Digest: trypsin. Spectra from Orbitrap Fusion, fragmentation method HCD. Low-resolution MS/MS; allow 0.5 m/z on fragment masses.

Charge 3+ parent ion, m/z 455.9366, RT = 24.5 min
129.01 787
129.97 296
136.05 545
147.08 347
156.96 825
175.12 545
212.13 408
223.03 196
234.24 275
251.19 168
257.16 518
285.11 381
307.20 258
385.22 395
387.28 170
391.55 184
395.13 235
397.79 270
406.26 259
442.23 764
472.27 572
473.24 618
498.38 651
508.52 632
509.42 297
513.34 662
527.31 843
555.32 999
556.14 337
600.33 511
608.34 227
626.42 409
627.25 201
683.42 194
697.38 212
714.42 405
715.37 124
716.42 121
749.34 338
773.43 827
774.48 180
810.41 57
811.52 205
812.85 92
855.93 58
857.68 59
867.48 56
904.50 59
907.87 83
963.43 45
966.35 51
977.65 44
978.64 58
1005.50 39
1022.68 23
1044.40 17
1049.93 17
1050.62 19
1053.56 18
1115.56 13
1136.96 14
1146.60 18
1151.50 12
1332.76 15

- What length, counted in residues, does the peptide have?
  Residues: 12.

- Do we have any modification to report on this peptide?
  No reportable modification.

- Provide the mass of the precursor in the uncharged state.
  First m/z − 1.00728, then × 3: 1364.788 Da.

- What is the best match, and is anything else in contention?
  RLDGLPNSPIRK
Chance of being right: 0.99

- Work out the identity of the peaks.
  555.32  b5
129.01  a1 or y1-H2O
442.23  b4
513.34  y4
136.05  b2^2
257.16  y4^2
600.33  y5
714.42  y6
385.22  b3
285.11  y2-H2O
147.08  y1
556.14  b5+i
406.26  y7^2
697.38  y6-NH3
811.52  y7
715.37  y6+i

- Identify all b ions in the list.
  b2, b3, b4 and b5.